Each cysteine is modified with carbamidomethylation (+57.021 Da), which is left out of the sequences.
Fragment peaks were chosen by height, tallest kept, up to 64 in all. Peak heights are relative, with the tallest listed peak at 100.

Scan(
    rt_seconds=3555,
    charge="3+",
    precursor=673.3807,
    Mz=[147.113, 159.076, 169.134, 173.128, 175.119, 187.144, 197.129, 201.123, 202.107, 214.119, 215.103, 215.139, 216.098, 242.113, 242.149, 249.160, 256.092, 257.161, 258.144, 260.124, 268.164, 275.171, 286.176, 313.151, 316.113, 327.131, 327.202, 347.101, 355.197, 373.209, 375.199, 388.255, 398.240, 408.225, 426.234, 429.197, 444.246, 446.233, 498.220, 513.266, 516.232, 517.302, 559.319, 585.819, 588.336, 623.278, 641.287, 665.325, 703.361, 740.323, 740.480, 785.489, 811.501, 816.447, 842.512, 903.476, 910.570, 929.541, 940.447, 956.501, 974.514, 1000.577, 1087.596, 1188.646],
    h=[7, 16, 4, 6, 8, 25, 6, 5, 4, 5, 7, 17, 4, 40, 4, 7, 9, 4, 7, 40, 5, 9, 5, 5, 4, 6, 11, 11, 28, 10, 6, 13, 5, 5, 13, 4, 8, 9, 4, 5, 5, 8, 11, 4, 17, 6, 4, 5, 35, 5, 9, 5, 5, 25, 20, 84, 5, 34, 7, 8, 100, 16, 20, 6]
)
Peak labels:
ion	m/z
y1	147.113
b6-18	623.278
y9	910.570
y8	811.501
b6	641.287
Candidates, best first:
1. (+26)-QGQETAVAPSLVAPALSKPK - very weak, 35%

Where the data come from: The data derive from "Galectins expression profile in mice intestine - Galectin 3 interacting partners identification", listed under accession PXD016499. The analysed material came from Mus musculus. The sample: strain: C57BL/6; material: jejunum enterocytes. The sample was digested using trypsin. Peptide fragmentation: HCD.